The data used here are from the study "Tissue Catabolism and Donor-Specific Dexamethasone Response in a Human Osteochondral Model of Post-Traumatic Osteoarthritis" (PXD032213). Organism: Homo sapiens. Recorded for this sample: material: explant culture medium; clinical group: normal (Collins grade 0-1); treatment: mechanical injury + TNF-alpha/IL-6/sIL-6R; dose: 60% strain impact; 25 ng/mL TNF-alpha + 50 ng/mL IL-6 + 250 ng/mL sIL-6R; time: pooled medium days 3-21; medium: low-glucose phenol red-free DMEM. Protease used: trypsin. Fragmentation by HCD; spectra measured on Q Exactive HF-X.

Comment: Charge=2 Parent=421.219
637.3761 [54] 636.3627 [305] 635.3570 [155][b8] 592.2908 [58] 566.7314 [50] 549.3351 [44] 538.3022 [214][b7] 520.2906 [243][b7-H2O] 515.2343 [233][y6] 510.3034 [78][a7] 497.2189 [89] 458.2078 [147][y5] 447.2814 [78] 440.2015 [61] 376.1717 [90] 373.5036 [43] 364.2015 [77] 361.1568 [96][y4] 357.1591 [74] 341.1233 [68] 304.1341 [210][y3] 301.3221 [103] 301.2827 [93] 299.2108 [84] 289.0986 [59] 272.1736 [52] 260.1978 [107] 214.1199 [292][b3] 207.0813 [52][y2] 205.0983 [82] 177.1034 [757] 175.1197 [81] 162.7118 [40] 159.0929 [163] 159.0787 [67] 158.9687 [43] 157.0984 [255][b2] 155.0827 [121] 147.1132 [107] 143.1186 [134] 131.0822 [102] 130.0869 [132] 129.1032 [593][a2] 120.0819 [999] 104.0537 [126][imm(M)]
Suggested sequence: GVGLGPGPMG 99%
Calculated mass: 840.4164 Da
Share of listed intensity explained: 38%
Cleavages seen: 7 of 9
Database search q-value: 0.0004
Species: Homo sapiens
Observed mass: 840.423 Da
Termini: one end was not made by the enzyme